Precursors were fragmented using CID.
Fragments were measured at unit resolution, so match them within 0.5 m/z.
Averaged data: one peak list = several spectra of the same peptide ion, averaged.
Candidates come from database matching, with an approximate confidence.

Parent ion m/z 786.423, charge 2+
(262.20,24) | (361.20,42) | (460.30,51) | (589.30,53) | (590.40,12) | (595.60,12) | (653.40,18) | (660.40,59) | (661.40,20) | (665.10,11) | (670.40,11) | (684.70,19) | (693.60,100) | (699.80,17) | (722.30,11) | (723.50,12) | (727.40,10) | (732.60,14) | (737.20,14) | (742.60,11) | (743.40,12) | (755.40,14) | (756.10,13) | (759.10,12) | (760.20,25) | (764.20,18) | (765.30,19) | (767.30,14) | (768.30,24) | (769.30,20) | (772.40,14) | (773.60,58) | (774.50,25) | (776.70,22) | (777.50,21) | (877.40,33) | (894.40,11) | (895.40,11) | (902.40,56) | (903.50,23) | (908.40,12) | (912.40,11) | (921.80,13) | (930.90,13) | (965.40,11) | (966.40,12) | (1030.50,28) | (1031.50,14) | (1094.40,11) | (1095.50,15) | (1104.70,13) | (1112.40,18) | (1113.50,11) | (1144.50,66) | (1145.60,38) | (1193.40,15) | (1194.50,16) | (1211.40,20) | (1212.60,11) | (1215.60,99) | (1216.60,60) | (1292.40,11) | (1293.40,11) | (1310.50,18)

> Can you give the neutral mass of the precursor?
The calculation (m/z − 1.00728) × 2 returns 1570.831 Da.

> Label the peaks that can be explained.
[(262.20, "y2"), (361.20, "y3"), (460.30, "y4"), (589.30, "y5"), (590.40, "y5 13C"), (660.40, "y6"), (661.40, "y6 13C"), (665.10, "y12(2+)"), (670.40, "b7"), (693.60, "y13(2+)"), (755.40, "y7-H2O"), (773.60, "y7"), (774.50, "y7 13C"), (894.40, "b9-H2O"), (902.40, "y8"), (903.50, "y8 13C"), (912.40, "b9"), (965.40, "b10-H2O"), (966.40, "b10-NH3"), (1030.50, "y9"), (1031.50, "y9 13C"), (1094.40, "b11-H2O"), (1095.50, "b11-NH3"), (1112.40, "b11"), (1113.50, "b11 13C"), (1144.50, "y10"), (1145.60, "y10 13C"), (1194.50, "b12-NH3"), (1211.40, "b12"), (1212.60, "b12 13C"), (1215.60, "y11"), (1216.60, "y11 13C")]

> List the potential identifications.
SVGIANQELAEVVSR
Estimated confidence: 99%

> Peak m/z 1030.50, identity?
mz=1030.50; ion=y9; description=the last 9 residues (QELAEVVSR), charge 1+

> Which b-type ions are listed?
b7, b9, b11 and b12.

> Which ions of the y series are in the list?
y2, y3, y4, y5, y6, y7, y8, y9, y10, y11, y12 and y13.

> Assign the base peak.
m/z 693.60, ion y13(2+), the last 13 residues (GIANQELAEVVSR), charge 2+.